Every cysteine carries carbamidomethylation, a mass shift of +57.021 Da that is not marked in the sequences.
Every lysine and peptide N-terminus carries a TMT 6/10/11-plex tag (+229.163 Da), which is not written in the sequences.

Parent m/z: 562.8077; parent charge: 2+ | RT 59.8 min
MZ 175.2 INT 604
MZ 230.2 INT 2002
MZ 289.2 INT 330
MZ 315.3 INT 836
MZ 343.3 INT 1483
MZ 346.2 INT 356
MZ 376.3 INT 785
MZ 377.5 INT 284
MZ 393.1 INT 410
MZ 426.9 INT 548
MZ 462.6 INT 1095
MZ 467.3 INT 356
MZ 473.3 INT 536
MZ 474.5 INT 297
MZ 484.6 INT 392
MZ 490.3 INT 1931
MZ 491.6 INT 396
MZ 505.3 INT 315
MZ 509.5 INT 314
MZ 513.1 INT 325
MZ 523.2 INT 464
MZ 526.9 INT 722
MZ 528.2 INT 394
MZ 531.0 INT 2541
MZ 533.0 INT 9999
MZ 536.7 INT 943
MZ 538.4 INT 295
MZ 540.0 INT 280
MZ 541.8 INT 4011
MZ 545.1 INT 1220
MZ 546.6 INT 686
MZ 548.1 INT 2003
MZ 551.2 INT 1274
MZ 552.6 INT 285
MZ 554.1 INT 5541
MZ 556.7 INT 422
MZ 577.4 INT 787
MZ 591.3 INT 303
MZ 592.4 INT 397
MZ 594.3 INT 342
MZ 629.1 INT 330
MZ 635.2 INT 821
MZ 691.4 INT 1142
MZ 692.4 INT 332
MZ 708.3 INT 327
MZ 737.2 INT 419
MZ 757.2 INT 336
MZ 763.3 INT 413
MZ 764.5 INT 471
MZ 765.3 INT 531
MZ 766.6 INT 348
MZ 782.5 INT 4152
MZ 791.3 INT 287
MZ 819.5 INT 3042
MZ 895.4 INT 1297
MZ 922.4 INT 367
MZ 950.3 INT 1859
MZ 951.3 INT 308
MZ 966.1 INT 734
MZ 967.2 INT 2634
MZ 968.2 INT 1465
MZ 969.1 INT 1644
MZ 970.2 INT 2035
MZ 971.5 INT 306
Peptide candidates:
1. LFSNQMR, probability 99%
Theoretical neutral mass: 1123.6011 Da; Error: -0.2 ppm; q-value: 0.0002; Taxon: Homo sapiens; Observed mass: 1123.601 Da; Residues whose order the peaks leave open: none
Ion assignments:
175.2: y1 +R
548.1: y4 +NQM
635.2: y5 +S
782.5: y6 +F
343.3: b1 +L
490.3: b2 +F
577.4: b3 +S
691.4: b4 +N
819.5: b5 +Q
950.3: b6 +M
289.2: y2-NH3
764.5: y6-H2O
765.3: y6-NH3
315.3: a1
554.1: precursor-H2O 2+
692.4: b4 iso1
951.3: b6 iso1

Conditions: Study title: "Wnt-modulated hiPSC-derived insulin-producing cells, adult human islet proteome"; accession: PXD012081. The sample derives from Homo sapiens. Conditions of this sample: run type: fraction series; material: hiPSC-derived pancreatic endocrine cells and adult pancreatic islets (mixed in TMT pool); extract: basic pH reversed-phase peptide fraction. The peptides come from proteins digested with trypsin. The peptide ions were fragmented by CID; the mass spectrometer was Orbitrap Fusion. Low-resolution MS/MS; allow 0.5 m/z on fragment masses.